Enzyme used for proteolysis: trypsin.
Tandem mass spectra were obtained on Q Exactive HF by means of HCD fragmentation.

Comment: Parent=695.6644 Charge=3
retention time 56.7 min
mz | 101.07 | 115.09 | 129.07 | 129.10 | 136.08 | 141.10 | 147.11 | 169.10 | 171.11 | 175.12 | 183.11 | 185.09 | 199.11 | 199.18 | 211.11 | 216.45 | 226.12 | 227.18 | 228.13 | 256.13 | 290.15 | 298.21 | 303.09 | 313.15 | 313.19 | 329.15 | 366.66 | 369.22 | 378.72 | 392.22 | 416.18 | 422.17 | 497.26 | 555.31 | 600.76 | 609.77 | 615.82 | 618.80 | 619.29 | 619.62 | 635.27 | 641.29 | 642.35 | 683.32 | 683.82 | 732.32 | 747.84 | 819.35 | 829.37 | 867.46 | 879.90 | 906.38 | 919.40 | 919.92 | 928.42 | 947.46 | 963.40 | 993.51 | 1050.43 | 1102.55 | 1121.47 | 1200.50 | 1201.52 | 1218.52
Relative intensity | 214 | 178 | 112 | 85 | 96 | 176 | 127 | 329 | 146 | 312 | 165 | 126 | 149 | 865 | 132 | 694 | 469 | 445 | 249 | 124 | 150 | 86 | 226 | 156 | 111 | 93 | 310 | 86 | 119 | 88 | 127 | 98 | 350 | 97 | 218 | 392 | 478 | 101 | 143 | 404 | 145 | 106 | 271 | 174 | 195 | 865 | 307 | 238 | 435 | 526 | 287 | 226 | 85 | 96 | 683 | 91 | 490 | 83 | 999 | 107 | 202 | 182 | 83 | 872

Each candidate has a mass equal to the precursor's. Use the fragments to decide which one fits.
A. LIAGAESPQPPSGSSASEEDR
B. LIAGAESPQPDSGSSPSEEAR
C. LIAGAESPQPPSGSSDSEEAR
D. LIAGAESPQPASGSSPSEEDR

The peptide is LIAGAESPQPASGSSPSEEDR (D). The b and y ions that match come to 11 for A, 10 for B, 9 for C and 17 for D.

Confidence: very high, 99%
What each peak is: 101.07 immonium Q; 129.07 internal AG; 141.10 internal PA-CO; 169.10 internal PA; 175.12 y1; 185.09 internal SP; 199.18 a2; 226.12 internal PQ; 227.18 b2; 256.13 internal PAS; 290.15 y2; 298.21 b3; 313.15 internal SPQ; 313.19 internal IAGA; 329.15 internal AGAE; 366.66 y6++; 555.31 b6; 600.76 y12-H2O++; 609.77 y12++; 635.27 y5; 642.35 b7; 732.32 y6; 819.35 y7; 867.46 b9; 906.38 y8; 963.40 y9; 1050.43 y10; 1121.47 y11; 1218.52 y12